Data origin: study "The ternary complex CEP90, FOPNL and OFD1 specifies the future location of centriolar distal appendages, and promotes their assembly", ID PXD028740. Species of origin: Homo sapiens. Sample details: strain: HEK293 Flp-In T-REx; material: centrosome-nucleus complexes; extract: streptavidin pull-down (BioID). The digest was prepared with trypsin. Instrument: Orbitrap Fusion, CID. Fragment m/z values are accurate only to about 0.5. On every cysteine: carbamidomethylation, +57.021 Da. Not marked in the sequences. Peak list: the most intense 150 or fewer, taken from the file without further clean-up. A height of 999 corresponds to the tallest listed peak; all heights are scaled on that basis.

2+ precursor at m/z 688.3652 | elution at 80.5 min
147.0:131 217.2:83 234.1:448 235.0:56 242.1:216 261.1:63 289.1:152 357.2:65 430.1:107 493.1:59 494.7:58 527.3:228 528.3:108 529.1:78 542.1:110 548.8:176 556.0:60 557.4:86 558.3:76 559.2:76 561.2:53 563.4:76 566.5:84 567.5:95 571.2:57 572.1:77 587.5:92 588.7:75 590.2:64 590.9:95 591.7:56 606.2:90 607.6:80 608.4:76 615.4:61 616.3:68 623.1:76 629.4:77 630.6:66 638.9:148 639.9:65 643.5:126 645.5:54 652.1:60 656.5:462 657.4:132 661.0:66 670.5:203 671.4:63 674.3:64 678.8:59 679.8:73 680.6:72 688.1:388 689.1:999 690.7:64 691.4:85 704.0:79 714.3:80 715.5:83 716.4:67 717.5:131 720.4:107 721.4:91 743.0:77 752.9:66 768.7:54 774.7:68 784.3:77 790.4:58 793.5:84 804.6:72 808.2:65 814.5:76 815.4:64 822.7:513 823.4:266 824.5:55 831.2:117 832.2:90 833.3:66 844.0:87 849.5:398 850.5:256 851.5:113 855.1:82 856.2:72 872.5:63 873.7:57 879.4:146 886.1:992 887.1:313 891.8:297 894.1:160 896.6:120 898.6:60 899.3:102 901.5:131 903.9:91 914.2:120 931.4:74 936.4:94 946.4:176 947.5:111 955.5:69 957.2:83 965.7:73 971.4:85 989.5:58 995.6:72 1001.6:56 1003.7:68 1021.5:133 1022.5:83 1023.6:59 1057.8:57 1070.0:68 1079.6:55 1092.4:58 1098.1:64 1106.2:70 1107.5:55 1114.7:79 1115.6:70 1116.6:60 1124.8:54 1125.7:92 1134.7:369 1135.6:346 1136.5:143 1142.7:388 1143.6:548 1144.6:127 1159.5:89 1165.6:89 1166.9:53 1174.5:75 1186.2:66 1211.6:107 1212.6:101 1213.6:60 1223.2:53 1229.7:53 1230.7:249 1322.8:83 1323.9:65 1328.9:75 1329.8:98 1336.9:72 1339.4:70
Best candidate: LQLDLHEPPVSQ (99%)
Modified residues: none; Calculated monoisotopic mass: 1374.7143 Da; Intensity explained: 23%; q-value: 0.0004; From protein: Lysine-specific demethylase 9 (RSBN1, Q5VWQ0); Position in protein: 634-645; Species: Homo sapiens; Measured neutral mass: 1374.716 Da; Cleavage: one end was not made by the enzyme; Stretches of unproven order: L1-Q2, D4-L5, P9-V10
Explained peaks:
ion	m/z
y1	147.0
y2-NH3	217.2
y2	234.1
b2	242.1
y4	430.1
y5	527.3
y5 iso1	528.3
y6	656.5
y6 iso1	657.4
b6	720.4
y7	793.5
b7	849.5
b7 iso1	850.5
b8	946.4
b8 iso1	947.5
y9	1021.5
y9 iso1	1022.5
b10-H2O	1124.8
y10	1134.7
b10	1142.7
b11-H2O	1211.6
b11-H2O iso1	1212.6
b11	1229.7